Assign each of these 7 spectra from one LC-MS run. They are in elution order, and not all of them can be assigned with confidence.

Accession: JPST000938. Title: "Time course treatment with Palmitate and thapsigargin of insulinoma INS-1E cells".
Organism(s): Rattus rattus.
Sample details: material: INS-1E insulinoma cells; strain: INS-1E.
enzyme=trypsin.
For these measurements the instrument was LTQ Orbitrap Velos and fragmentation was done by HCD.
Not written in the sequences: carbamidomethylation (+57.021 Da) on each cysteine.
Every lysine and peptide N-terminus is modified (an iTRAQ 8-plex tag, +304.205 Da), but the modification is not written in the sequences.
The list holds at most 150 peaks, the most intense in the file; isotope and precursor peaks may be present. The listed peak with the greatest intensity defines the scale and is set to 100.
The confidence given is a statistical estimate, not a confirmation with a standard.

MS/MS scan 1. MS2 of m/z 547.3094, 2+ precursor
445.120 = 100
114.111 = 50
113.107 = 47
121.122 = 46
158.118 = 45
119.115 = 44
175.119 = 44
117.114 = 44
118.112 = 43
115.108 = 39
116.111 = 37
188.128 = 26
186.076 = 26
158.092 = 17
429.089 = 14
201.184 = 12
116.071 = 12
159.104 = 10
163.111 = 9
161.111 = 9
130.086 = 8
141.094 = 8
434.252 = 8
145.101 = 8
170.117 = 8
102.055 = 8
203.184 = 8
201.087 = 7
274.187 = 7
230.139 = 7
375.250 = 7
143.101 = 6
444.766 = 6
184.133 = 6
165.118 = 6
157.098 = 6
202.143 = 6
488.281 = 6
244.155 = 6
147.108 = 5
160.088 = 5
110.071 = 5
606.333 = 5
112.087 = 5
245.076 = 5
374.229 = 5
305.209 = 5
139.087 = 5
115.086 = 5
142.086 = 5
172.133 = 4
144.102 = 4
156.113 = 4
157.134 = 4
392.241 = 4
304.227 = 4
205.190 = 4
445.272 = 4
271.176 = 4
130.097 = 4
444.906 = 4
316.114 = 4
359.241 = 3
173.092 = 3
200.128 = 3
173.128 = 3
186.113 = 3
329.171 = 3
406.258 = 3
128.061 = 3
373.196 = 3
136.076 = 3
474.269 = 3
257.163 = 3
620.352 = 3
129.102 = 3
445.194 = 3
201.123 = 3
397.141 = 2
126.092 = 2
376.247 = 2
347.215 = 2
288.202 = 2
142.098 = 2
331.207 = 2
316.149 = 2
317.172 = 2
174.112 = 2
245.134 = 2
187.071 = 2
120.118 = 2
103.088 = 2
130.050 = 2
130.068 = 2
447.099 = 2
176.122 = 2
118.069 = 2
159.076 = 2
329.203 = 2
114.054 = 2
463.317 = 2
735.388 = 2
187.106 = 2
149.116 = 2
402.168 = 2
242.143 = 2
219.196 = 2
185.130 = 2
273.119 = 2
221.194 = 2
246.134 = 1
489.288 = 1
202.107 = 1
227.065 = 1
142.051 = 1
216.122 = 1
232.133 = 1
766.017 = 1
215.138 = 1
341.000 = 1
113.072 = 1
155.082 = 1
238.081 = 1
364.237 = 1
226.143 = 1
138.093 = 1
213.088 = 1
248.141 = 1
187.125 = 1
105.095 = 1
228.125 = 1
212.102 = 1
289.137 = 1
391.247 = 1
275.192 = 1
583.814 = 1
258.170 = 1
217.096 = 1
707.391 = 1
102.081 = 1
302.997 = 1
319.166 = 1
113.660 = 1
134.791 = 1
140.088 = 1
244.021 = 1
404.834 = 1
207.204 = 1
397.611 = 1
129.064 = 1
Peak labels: none made
Peptide: not identified

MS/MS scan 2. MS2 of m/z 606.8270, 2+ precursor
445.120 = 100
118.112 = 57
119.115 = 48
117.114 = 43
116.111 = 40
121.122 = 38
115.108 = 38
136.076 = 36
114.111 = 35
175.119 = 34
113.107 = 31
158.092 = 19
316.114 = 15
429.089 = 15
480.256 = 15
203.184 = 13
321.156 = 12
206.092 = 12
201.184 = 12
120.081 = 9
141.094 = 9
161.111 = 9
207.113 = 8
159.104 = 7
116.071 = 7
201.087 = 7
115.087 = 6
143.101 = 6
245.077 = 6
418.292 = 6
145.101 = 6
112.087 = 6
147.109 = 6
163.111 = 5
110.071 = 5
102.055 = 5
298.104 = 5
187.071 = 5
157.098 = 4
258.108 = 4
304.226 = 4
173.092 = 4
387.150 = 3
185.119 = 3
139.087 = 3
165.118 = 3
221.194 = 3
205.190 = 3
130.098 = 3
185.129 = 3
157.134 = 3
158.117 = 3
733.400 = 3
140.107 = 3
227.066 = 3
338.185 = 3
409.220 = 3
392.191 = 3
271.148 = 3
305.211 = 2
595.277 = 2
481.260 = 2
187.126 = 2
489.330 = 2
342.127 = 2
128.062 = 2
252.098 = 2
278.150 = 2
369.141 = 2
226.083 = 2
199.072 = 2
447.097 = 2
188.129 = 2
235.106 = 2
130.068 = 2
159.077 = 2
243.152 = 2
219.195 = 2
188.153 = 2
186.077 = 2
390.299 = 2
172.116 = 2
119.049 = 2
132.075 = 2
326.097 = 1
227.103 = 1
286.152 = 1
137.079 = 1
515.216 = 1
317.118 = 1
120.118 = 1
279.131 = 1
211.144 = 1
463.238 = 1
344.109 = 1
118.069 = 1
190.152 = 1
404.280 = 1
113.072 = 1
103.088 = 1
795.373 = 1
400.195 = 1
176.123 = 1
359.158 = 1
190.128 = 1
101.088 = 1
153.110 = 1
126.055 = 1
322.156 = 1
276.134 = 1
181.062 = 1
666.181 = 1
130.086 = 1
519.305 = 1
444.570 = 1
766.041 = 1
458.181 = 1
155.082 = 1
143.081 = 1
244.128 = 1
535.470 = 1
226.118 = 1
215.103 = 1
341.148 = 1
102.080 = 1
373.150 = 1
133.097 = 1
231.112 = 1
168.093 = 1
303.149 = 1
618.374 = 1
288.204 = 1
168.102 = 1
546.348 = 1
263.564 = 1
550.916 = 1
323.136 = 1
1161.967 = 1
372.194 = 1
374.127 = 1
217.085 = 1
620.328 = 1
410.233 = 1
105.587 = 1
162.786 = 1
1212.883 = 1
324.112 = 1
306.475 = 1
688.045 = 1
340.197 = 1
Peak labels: y(1) +R at 175.12; y(2) +Y at 338.19; y(3) +A at 409.22; y(4) +A at 480.26; y(5) +D at 595.28; y(7) +AE at 795.37; b(1) +I at 418.29; b(2) +A at 489.33; b(3) +E at 618.37; b(4) +D at 733.40; y(1)-NH3 at 158.09; y(2)-NH3 at 321.16; y(3)-NH3 at 392.19; y(4)-NH3 at 463.24; a(1) at 390.30; internal DAA at 258.11; internal AED-H2O at 298.10; internal AED at 316.11; internal AEDA at 387.15; immonium E at 102.06; immonium R-NH3 at 112.09; immonium Y at 136.08; tag ion at 305.21; reporter ion at 113.11; reporter ion at 114.11; reporter ion at 115.11; reporter ion at 116.11; reporter ion at 117.11; reporter ion at 118.11; reporter ion at 119.12; reporter ion at 120.12; reporter ion at 121.12; immonium Y iso1 at 137.08; y(1) iso1 at 176.12; internal AED iso1 at 317.12; y(2)-NH3 iso1 at 322.16; y(4) iso1 at 481.26
Peptide: IAEDAAYR 0.95
Modified residues: only the fixed ones; Elemental formula: C46[13C]7H85N14[15N]O17; Backbone bonds with an ion: 7 of 7

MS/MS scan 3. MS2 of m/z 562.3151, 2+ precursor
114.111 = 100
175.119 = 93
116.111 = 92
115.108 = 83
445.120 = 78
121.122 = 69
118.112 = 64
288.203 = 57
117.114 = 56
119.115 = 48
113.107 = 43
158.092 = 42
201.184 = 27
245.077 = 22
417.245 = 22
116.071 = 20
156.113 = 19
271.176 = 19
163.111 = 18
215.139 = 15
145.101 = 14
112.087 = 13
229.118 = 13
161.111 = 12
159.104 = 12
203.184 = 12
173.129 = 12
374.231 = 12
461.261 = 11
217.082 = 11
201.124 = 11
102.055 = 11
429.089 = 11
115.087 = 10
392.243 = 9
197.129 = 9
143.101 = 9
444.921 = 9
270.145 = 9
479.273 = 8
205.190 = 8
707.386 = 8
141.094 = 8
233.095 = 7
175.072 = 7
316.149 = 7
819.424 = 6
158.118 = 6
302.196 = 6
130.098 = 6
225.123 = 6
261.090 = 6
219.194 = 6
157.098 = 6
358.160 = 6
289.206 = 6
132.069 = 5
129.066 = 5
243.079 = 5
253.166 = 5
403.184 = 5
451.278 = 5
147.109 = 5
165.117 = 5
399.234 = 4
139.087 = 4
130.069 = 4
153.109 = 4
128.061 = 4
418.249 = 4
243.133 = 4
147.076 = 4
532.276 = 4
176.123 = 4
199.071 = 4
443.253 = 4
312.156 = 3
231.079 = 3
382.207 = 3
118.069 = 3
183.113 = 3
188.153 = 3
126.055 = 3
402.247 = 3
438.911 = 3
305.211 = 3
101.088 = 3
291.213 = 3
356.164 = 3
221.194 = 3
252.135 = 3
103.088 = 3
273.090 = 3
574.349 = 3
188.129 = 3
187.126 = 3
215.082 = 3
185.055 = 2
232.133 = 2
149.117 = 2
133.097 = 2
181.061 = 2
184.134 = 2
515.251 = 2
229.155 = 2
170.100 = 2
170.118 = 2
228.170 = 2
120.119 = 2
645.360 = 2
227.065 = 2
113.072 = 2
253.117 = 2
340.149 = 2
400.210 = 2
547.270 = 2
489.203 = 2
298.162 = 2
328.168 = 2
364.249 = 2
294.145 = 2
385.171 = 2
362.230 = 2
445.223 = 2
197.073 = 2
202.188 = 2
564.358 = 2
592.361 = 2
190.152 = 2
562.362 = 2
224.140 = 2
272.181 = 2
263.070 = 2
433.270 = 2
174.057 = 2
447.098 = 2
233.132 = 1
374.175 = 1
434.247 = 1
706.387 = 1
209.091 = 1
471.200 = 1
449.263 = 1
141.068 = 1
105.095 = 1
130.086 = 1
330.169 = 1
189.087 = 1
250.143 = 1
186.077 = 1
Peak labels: y(1) +R at 175.12; y(2) +L at 288.20; y(3) +E at 417.25; y(4) +D at 532.28; y(5) +L at 645.36; b(1) +S at 392.24; b(2) +S at 479.27; b(3) +L at 592.36; b(4) +D at 707.39; y(1)-NH3 at 158.09; y(2)-NH3 at 271.18; y(3)-H2O at 399.23; y(3)-NH3 at 400.21; y(4)-NH3 at 515.25; b(2)-H2O at 461.26; b(3)-H2O at 574.35; a(1) at 364.25; a(2) at 451.28; a(3) at 564.36; internal SLD at 316.15; internal LDE-H2O at 340.15; internal LDE at 358.16; immonium E at 102.06; immonium R-NH3 at 112.09; tag ion at 305.21; reporter ion at 113.11; reporter ion at 114.11; reporter ion at 115.11; reporter ion at 116.11; reporter ion at 117.11; reporter ion at 118.11; reporter ion at 119.12; reporter ion at 120.12; reporter ion at 121.12; y(1) iso1 at 176.12; y(2)-NH3 iso1 at 272.18; y(2) iso1 at 289.21; y(3) iso1 at 418.25
Peptide: SSLDELR 0.95
Modified residues: only the fixed ones; Elemental formula: C40[13C]7H82N13[15N]O17; Backbone bonds with an ion: 6 of 6

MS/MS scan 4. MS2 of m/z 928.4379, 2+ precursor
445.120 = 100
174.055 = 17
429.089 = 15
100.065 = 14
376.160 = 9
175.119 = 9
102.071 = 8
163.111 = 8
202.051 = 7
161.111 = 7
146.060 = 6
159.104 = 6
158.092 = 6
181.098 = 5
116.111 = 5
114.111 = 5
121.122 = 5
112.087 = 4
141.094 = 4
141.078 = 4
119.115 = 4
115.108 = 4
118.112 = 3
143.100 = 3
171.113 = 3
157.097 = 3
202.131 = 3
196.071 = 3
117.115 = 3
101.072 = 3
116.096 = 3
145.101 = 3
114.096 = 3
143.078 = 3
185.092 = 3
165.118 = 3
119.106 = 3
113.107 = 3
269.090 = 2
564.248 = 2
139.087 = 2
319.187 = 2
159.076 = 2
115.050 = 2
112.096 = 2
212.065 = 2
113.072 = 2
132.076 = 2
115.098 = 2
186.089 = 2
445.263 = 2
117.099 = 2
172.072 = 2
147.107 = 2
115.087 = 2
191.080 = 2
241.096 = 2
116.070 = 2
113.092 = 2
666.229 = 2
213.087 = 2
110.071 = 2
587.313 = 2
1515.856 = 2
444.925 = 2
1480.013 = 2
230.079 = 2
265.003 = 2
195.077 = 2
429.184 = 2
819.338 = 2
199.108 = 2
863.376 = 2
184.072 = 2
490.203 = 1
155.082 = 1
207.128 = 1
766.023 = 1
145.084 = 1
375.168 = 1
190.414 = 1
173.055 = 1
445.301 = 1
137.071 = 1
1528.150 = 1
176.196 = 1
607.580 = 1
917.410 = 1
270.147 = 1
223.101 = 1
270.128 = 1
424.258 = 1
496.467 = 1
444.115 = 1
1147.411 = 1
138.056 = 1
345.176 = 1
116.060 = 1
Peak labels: none made
Peptide: not identified

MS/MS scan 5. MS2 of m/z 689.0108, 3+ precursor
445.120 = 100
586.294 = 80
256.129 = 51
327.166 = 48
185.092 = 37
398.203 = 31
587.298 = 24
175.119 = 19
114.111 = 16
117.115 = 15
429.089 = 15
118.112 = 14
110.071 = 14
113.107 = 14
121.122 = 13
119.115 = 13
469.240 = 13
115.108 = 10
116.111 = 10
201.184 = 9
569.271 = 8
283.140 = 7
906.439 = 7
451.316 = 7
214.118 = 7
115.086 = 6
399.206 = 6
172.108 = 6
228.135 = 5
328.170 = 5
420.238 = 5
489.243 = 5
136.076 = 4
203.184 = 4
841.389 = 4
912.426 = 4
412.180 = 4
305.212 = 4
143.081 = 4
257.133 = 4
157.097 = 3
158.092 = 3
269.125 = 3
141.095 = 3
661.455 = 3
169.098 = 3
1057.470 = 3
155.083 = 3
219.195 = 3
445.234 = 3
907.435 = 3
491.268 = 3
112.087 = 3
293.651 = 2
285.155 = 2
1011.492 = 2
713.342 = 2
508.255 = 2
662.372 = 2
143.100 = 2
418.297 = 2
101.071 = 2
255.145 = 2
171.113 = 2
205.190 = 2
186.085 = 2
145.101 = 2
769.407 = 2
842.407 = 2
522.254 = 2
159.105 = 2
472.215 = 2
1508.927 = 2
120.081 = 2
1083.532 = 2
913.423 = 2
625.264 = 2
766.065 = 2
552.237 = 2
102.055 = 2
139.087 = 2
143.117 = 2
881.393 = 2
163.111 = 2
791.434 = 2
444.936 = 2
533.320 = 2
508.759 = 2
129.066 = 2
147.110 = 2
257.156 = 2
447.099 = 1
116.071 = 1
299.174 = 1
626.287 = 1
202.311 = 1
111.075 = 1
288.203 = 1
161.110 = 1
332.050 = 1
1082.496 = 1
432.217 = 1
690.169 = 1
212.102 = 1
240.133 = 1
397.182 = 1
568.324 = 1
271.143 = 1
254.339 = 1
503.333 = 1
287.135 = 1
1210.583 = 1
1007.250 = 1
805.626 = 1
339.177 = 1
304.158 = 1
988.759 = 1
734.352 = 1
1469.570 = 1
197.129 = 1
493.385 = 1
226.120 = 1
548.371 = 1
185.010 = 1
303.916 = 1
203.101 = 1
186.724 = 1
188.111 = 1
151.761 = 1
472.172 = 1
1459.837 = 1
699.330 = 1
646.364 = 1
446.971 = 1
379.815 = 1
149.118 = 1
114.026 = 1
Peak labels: none made
Peptide: none found

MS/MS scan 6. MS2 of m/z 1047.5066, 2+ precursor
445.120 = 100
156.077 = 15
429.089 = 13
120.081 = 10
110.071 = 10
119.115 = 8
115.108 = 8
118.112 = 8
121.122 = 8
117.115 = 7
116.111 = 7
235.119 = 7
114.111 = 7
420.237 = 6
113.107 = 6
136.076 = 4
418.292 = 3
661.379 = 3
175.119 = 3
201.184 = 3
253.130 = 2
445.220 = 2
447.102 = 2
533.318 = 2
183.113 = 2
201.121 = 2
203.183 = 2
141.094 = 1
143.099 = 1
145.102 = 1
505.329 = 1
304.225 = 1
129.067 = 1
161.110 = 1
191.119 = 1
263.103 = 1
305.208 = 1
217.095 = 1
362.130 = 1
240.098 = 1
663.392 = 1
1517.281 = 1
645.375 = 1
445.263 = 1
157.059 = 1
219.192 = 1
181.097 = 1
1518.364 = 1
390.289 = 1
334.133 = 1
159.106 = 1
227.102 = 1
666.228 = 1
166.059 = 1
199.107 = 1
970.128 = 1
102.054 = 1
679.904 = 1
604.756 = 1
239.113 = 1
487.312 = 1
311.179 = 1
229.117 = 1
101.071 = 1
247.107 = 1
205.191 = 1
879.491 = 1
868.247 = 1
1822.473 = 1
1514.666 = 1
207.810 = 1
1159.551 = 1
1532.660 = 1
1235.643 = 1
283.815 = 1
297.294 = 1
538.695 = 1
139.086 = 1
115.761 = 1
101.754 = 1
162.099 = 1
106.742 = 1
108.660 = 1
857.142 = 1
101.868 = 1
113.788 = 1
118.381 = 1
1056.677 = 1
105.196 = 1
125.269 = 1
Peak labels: none made
Peptide: not identified

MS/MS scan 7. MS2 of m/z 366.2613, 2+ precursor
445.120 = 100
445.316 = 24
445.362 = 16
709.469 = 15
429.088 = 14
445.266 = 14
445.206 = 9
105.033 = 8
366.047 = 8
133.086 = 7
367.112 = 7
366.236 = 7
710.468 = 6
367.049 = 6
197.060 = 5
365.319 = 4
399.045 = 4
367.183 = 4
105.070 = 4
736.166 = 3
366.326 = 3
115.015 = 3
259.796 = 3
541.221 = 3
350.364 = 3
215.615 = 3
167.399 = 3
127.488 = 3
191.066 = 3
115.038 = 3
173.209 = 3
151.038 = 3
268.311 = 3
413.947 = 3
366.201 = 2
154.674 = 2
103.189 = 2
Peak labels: none made
Peptide: no reliable match